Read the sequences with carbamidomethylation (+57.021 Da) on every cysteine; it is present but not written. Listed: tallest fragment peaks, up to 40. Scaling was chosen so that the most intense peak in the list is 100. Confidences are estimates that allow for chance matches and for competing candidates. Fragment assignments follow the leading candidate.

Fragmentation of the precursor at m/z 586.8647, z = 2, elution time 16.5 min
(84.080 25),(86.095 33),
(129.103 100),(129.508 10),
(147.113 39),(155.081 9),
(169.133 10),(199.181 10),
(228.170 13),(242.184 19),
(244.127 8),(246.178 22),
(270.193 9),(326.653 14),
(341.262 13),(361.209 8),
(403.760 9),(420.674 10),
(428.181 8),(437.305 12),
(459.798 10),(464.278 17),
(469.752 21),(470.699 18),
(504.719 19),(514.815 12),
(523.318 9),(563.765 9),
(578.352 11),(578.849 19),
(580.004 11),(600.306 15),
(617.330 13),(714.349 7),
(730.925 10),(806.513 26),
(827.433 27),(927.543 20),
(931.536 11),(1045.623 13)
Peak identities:
84.080 → imm(K-NH3)
86.095 → imm(L/I)
147.113 → y(1)
228.170 → y(2)-H2O
242.184 → b(2)
246.178 → y(2)
361.209 → y(3)
464.278 → b(8)^2
578.352 → precursor-NH3^2
927.543 → b(8)
931.536 → y(8)
Peptide candidates:
1. KLTLDKLDVK (90%)
Theoretical neutral mass: 1171.7176 Da | Precursor mass error: -2.4 ppm | Explained intensity: 32% | Bonds covered: 4 of 9 | Species: Equus caballus | Measured neutral mass: 1171.715 Da | Residues whose order the peaks leave open: K1-L2, T3-L7

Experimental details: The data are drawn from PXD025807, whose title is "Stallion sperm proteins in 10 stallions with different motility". The sample derives from Equus caballus. Experimental condition: material: spermatozoa; method: reversed-phase UHPLC, positive ESI, Q-TOF, auto MS/MS, label-free. The proteins underwent trypsin digestion. Tandem mass spectra were obtained by CID.